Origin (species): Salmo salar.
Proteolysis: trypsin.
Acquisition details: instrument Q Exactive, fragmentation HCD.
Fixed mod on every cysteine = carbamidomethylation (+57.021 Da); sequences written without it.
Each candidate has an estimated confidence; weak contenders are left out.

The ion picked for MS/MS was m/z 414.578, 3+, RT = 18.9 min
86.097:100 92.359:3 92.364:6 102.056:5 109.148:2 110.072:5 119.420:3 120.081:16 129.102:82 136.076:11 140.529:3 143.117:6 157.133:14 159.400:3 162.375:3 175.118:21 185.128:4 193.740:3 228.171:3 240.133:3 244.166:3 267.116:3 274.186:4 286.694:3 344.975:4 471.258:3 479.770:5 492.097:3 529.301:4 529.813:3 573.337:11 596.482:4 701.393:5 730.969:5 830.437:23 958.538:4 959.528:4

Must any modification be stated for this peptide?
No, none to report.

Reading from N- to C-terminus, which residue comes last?
R (arginine).

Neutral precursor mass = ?
1240.712 Da, calculated as (m/z − 1.00728) × 3.

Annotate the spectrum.
imm L/I at 86.097, imm E at 102.056, a2 at 157.133, y1 at 175.118, b2 at 185.128, internal VK at 228.171, y2 at 274.186, y8-NH3++ at 471.258, y8++ at 479.770, y9++ at 529.301, y5 at 573.337, y6 at 701.393, y7 at 830.437, y8 at 958.538

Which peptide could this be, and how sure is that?
1) LAVKEQGELVR	99%